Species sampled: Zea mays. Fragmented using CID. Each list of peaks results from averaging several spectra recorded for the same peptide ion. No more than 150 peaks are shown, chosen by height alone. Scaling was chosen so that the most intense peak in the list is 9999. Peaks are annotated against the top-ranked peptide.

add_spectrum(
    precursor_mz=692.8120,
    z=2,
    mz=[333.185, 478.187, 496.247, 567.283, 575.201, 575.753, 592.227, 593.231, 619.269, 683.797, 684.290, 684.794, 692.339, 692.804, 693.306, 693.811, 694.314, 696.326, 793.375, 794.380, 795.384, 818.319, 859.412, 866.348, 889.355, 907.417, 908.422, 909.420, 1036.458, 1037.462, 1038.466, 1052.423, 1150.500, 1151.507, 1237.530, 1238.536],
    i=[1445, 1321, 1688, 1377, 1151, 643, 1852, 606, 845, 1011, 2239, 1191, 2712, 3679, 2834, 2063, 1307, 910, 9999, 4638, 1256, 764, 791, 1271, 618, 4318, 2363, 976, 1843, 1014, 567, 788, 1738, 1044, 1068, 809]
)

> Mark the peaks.
y2 = 333.185, b4 = 478.187, y3 = 496.247, y4 = 567.283, b5-NH3 = 575.201, y9++ = 575.753, b5 = 592.227, b5 13C = 593.231, y10++ = 619.269, parent-H2O++ = 683.797, parent-NH3++ = 684.290, parent-NH3++ 13C = 684.794, parent++ = 692.804, parent++ 13C = 693.306, parent++ 13C2 = 693.811, parent++ 13C3 = 694.314, y5 = 696.326, y6 = 793.375, y6 13C = 794.380, y6 13C2 = 795.384, b7 = 818.319, b8 = 889.355, y7 = 907.417, y7 13C = 908.422, y7 13C2 = 909.420, y8 = 1036.458, y8 13C = 1037.462, y8 13C2 = 1038.466, b9 = 1052.423, y9 = 1150.500, y9 13C = 1151.507, y10 = 1237.530, y10 13C = 1238.536

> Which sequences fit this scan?
FSNENPEAYWK [confident]